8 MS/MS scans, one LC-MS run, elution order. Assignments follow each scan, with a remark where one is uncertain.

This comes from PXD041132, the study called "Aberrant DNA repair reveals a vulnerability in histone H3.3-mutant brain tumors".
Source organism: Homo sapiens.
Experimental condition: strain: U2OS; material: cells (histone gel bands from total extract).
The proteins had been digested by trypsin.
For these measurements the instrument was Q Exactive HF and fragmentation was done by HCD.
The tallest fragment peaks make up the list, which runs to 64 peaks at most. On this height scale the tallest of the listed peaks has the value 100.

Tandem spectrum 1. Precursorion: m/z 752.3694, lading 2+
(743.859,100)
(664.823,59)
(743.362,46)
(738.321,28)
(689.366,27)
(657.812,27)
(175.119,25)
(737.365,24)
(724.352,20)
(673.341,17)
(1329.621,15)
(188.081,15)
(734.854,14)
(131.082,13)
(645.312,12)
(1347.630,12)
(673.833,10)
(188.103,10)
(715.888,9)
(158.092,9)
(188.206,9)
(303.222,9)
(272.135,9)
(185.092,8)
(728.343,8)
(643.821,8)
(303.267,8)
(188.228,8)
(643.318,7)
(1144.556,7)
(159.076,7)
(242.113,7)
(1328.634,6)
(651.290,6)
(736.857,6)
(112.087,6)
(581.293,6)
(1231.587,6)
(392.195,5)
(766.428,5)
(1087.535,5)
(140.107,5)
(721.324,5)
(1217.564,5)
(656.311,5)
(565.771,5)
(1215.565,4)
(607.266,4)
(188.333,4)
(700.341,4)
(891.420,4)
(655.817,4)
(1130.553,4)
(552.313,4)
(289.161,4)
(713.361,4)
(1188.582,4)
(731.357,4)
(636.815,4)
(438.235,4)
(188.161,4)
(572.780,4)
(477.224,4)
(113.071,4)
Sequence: SAPSGPVR[Methyl]SSSGMGGR, probable
Mods: methylation on R8; Theoretical neutral mass: 1502.7260 Da; Precursor mass error: -1.1 ppm; From protein: RNA-binding motif protein, X chromosome (RBMX, P38159); Location: 165-180; Organism: Homo sapiens; Neutral mass: 1502.724 Da
Assigned peaks: 743.859: parent-NH3++, 664.823: y(14)-NH3++, 743.362: parent-H2O++, 738.321: y(8), 175.119: y(1), 673.341: y(14)++, 1329.621: b(15), 131.082: a(2), 158.092: y(1)-NH3, 272.135: y(3)-NH3, 185.092: PS internal, 1144.556: y(12)-NH3, 159.076: b(2), 242.113: PSG internal, 1328.634: y(14)-NH3, 651.290: y(7), 112.087: imm R-NH3, 581.293: y(12)++, 1231.587: y(13)-NH3, 766.428: b(8), 1087.535: y(11)-NH3, 656.311: b(15)-H2O++, 1215.565: b(13), 700.341: y(15)-NH3++, 891.420: y(9)-NH3, 289.161: y(3), 636.815: b(14)++, 438.235: PSGPV internal, 572.780: y(12)-NH3++, 477.224: y(5)

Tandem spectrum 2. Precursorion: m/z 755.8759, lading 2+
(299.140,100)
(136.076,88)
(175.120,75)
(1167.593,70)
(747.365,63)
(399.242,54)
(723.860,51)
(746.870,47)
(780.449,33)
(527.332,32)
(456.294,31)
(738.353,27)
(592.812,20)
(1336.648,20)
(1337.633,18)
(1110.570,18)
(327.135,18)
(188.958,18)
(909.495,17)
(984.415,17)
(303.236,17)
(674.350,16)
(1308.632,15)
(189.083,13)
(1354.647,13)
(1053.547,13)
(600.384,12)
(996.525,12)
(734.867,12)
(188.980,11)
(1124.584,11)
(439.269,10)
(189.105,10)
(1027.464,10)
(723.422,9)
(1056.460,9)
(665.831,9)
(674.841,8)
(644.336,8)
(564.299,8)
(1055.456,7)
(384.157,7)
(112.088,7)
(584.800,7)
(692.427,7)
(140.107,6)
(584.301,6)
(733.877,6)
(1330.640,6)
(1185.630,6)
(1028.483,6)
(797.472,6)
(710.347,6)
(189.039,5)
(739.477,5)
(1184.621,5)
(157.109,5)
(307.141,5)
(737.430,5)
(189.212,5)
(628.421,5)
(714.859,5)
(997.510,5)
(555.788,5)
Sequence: YYGGGSEGGRAPK[Propionyl]R, probable
Mods: propionylation on K13; Theoretical neutral mass: 1509.7324 Da; Precursor mass error: +3.2 ppm; From protein: Heterogeneous nuclear ribonucleoprotein L (HNRNPL, P14866); Location: 47-60; Organism: Homo sapiens; Neutral mass: 1509.737 Da
Assigned peaks: 299.140: a(2), 136.076: imm Y, 175.120: y(1), 1167.593: y(12)-NH3, 747.365: parent-NH3++, 399.242: y(7)++, 746.870: parent-H2O++, 780.449: y(7)-NH3, 527.332: y(4), 456.294: y(3), 592.812: y(12)++, 1110.570: y(11)-NH3, 327.135: b(2), 909.495: y(8)-NH3, 984.415: b(10), 674.350: y(13)++, 1053.547: y(10)-NH3, 996.525: y(9)-NH3, 439.269: y(3)-NH3, 1027.464: a(11), 723.422: y(6)-NH3, 1056.460: b(11) M+1, 665.831: y(13)-NH3++, 564.299: y(11)++, 1055.456: b(11), 384.157: b(3), 112.088: imm R-NH3, 584.800: y(12)-NH3++ M+1, 584.301: y(12)-NH3++, 1185.630: y(12) M+1, 797.472: y(7), 1184.621: y(12), 157.109: y(1)-H2O, 555.788: y(11)-NH3++

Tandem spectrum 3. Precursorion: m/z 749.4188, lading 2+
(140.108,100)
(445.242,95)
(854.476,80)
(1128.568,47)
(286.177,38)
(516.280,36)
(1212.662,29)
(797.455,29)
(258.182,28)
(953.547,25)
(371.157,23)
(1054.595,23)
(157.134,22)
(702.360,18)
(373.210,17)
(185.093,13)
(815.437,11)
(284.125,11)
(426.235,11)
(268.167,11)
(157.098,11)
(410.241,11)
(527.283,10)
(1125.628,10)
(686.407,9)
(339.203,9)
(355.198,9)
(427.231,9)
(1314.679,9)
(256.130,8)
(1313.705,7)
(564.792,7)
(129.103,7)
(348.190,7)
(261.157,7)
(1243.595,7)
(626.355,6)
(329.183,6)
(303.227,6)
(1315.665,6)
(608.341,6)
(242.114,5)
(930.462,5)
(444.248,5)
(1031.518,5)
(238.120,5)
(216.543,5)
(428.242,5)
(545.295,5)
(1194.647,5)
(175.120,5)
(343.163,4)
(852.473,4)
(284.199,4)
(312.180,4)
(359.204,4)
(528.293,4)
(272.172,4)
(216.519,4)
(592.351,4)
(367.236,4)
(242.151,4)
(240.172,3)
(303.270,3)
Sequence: K[Propionyl]TSATVGPK[Propionyl]APSGGK, probable
Mods: propionylation on K1 and propionylation on K9; Theoretical neutral mass: 1496.8199 Da; Precursor mass error: +2.1 ppm; From protein: Histone H2AX (H2AX, P16104); Location: 120-134; Organism: Homo sapiens; Neutral mass: 1496.823 Da
Assigned peaks: 445.242: y(5), 854.476: y(9), 286.177: b(2), 516.280: y(6), 1212.662: y(13), 797.455: y(8), 258.182: a(2), 953.547: y(10), 1054.595: y(11), 157.134: a(1), 373.210: b(3), 185.093: PS internal, 426.235: b(4)-H2O, 268.167: b(2)-H2O, 157.098: VG internal, 410.241: GPK[Propionyl]A internal, 527.283: b(5)-H2O, 1125.628: y(12), 339.203: GPK[Propionyl] internal, 355.198: b(3)-H2O, 427.231: y(5)-H2O, 256.130: APS internal, 1313.705: y(14), 129.103: y(1)-H2O, 348.190: y(4), 261.157: y(3), 626.355: b(6)-H2O, 329.183: ATVG internal, 242.114: PSG internal, 444.248: b(4), 238.120: APS-H2O internal, 545.295: b(5), 1194.647: y(13)-H2O

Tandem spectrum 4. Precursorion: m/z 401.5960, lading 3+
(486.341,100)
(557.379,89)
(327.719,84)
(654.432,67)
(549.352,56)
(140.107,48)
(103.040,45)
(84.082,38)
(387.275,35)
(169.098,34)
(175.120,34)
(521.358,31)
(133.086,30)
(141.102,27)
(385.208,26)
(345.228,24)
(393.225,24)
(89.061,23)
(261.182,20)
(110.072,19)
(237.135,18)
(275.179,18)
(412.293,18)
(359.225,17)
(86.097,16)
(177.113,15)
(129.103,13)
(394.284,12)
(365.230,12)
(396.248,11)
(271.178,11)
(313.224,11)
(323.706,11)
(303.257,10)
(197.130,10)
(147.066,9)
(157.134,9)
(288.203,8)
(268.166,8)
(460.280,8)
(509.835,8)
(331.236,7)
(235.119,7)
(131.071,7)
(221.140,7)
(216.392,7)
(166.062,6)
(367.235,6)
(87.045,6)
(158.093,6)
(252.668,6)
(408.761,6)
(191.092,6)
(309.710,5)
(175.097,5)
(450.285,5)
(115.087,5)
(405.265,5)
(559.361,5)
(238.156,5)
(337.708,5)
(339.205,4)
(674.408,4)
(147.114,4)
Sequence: K[Propionyl]KVHPAVVIR, favoured / KK[Propionyl]VHPAVVIR, outside chance / [Propionyl]-KKVHPAVVIR, outside chance
The fragments leave the site open.
From protein: Large ribosomal subunit protein uL14 (RPL23, P62829); Location: 74-83; Organism: Homo sapiens; Neutral mass: 1201.766 Da
Assigned peaks, assuming the first: 486.341: y(4), 557.379: y(5), 327.719: y(6)++, 654.432: y(6), 549.352: b(4), 84.082: imm K-NH3, 387.275: y(3), 169.098: PA internal, 175.120: y(1), 521.358: a(4), 141.102: PA-CO internal, 110.072: imm H, 237.135: VH internal, 275.179: b(4)++, 412.293: b(3), 359.225: b(6)++, 86.097: imm L/I, 394.284: b(3)-H2O, 365.230: KVH internal, 396.248: y(7)++, 271.178: y(2)-NH3, 313.224: b(2), 323.706: b(5)++, 157.134: a(1), 288.203: y(2), 268.166: PAV internal, 509.835: y(9)++, 235.119: HP internal, 367.235: PAVV internal, 158.093: y(1)-NH3, 408.761: b(7)++

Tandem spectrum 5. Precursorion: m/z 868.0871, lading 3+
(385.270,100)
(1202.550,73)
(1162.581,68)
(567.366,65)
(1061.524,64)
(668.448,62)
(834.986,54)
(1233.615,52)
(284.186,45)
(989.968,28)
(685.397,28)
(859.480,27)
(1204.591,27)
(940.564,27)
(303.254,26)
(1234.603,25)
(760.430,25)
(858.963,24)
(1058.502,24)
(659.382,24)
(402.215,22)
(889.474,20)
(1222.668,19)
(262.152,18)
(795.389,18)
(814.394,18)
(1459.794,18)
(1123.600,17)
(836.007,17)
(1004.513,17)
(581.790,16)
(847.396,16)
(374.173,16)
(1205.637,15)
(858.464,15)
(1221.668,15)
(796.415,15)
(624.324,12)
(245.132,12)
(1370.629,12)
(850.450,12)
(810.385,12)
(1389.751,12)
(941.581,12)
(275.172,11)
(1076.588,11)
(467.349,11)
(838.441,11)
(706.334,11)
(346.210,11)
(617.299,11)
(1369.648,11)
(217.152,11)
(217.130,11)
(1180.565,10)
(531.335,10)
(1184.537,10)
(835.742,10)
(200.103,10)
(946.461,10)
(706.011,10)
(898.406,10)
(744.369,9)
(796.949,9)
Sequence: LMELHGEGSSSGK[Propionyl]ATGDETGAKVER, probable
Mods: propionylation on K13; Theoretical neutral mass: 2601.2341 Da; Precursor mass error: +2.1 ppm; From protein: Small ribosomal subunit protein eS1 (RPS3A, P61247); Location: 228-252; Organism: Homo sapiens; Neutral mass: 2601.239 Da
Assigned peaks: 1162.581: y(11), 1061.524: y(10), 1233.615: y(12), 989.968: y(20)++, 760.430: y(7), 1058.502: y(21)++, 659.382: y(6), 889.474: y(8), 1004.513: y(9), 581.790: y(11)++, 374.173: b(3), 624.324: b(5), 245.132: b(2), 810.385: b(7), 617.299: y(12)++, 1369.648: b(13), 531.335: y(4)

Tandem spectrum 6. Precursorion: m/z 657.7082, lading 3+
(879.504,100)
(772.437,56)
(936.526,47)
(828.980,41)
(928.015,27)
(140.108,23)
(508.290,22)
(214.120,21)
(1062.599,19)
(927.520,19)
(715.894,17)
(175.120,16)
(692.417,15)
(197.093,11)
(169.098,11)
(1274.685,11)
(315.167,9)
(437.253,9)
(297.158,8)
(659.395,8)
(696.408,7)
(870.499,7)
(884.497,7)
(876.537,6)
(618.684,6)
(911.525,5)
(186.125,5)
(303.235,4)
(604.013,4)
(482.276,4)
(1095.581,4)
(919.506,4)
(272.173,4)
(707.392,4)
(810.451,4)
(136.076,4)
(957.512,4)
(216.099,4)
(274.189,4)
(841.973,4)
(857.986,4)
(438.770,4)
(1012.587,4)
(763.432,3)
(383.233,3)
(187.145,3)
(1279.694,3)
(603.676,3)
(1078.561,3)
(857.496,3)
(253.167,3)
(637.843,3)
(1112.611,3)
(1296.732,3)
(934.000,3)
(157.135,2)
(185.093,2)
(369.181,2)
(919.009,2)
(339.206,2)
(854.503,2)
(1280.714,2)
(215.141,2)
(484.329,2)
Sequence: VNTLIRPDGEK[Propionyl]K[Propionyl]AYVR, probable
Mods: propionylation on K11 and propionylation on K12; Theoretical neutral mass: 1970.0949 Da; Precursor mass error: +4.0 ppm; From protein: Large ribosomal subunit protein uL23 (RPL23A, P62750); Location: 124-139; Organism: Homo sapiens; Neutral mass: 1970.103 Da
Assigned peaks: 879.504: y(14)++, 772.437: y(12)++, 936.526: y(15)++, 828.980: y(13)++, 928.015: y(15)-NH3++, 508.290: y(4), 214.120: b(2), 1062.599: y(8), 927.520: y(15)-H2O++, 715.894: y(11)++, 175.120: y(1), 692.417: y(5), 197.093: b(2)-NH3, 1274.685: y(10), 315.167: b(3), 437.253: y(3), 297.158: b(3)-H2O, 870.499: y(14)-H2O++, 876.537: y(6), 186.125: a(2), 482.276: IRPD internal, 1095.581: b(10), 136.076: imm Y, 216.099: NT internal, 274.189: y(2), 438.770: y(6)++, 763.432: y(12)-H2O++, 187.145: TL-CO internal, 1078.561: b(10)-NH3, 637.843: y(10)++, 215.141: TL internal, 484.329: TLIR internal

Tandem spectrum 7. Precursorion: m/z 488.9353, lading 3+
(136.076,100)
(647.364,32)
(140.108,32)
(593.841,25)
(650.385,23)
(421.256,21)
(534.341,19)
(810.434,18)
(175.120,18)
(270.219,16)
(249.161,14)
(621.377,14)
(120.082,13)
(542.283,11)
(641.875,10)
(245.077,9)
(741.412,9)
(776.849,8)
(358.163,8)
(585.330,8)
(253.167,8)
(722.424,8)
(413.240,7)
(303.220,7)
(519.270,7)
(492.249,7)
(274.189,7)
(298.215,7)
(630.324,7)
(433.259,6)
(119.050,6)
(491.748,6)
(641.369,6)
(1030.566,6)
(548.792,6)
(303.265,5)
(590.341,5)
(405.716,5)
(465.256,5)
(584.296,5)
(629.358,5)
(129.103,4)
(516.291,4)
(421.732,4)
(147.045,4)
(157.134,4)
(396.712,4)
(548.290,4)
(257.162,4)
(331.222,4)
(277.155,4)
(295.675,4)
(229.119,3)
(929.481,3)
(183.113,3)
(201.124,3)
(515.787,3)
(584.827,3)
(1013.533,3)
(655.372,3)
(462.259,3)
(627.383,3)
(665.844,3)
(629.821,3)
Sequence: K[Propionyl]LDELYGTWRK, probable
Mods: propionylation on K1; Theoretical neutral mass: 1463.7773 Da; Precursor mass error: +4.6 ppm; From protein: Large ribosomal subunit protein uL4 (RPL4, P36578); Location: 259-269; Organism: Homo sapiens; Neutral mass: 1463.784 Da
Assigned peaks: 136.076: imm Y, 647.364: y(5), 810.434: y(6), 270.219: a(2), 542.283: b(4), 358.163: LDE internal, 413.240: b(3), 298.215: b(2), 590.341: y(4), 405.716: y(6)++, 584.296: y(9)++, 629.358: y(5)-H2O, 129.103: y(1)-H2O, 157.134: a(1), 396.712: y(6)-H2O++, 295.675: y(4)++, 655.372: b(5), 462.259: y(7)++

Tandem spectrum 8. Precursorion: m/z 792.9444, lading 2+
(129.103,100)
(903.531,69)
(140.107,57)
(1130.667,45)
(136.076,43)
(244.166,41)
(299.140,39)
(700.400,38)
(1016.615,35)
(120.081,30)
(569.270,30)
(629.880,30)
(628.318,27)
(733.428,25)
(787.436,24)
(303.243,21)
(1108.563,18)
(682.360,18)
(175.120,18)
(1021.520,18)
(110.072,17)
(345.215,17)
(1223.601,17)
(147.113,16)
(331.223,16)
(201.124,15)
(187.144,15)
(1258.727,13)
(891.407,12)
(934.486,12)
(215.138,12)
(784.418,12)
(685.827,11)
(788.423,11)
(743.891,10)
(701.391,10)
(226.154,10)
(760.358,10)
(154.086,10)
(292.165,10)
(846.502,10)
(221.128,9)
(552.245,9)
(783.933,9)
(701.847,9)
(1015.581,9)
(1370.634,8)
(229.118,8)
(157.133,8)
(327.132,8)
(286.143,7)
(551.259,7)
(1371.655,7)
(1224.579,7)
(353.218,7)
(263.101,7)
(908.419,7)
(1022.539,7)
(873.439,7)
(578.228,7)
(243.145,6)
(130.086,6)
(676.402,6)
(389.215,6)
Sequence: YYKNIGLGFK[Propionyl]TPK, probable
Mods: propionylation on K10; Theoretical neutral mass: 1583.8712 Da; Precursor mass error: +1.9 ppm; From protein: Small ribosomal subunit protein uS17 (RPS11, P62280); Location: 36-48; Organism: Homo sapiens; Neutral mass: 1583.874 Da
Assigned peaks: 129.103: y(1)-H2O, 903.531: y(8), 1130.667: y(10), 136.076: imm Y, 244.166: y(2), 299.140: a(2), 1016.615: y(9), 120.081: imm F, 569.270: b(4), 629.880: y(11)++, 733.428: y(6), 682.360: b(5), 345.215: y(3), 147.113: y(1), 1258.727: y(11), 784.418: parent-NH3++, 226.154: y(2)-H2O, 292.165: YK internal, 846.502: y(7), 552.245: b(4)-NH3, 783.933: parent-H2O++, 327.132: b(2), 551.259: b(4)-H2O, 243.145: KN internal, 130.086: y(1)-NH3, 676.402: y(5)